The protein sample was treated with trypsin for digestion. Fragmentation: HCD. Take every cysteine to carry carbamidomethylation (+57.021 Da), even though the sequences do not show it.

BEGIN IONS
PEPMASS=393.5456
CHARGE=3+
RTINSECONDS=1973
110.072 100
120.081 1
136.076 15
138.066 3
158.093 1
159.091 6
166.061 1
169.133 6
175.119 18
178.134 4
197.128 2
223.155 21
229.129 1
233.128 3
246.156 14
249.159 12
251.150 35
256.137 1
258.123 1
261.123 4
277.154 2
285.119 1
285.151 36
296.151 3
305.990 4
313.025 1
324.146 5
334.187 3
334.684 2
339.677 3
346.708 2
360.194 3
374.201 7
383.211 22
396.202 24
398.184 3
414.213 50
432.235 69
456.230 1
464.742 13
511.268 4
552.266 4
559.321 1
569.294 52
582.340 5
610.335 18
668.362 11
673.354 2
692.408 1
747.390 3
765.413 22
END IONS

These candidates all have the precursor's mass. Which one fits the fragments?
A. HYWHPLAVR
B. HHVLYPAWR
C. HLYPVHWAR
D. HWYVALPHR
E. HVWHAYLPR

C

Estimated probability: 99%
Matched peaks: Imm-H at 110.072, y3 at 432.235, y4 at 569.294, b3 at 414.213, y4^2 at 285.151, b2 at 251.150, b3-H2O at 396.202, y6^2 at 383.211, y6 at 765.413, a2 at 223.155, b5 at 610.335, y1 at 175.119, Imm-Y at 136.076, y2 at 246.156, y7^2 at 464.742, internal LY-CO at 249.159, y5 at 668.362, b6^2 at 374.201, Imm-W at 159.091, internal PV-CO at 169.133, a5 at 582.340, internal HW at 324.146, internal YP at 261.123, b4 at 511.268, y4-NH3 at 552.266, internal YP-CO at 233.128, internal PVH at 334.187, internal YPV at 360.194, b6 at 747.390, internal HW-CO at 296.151, y5^2 at 334.684, internal LY at 277.154, internal PV at 197.128, internal WA at 258.123, y2-NH3 at 229.129, y1-NH3 at 158.093, y7-NH3^2 at 456.230, b4^2 at 256.137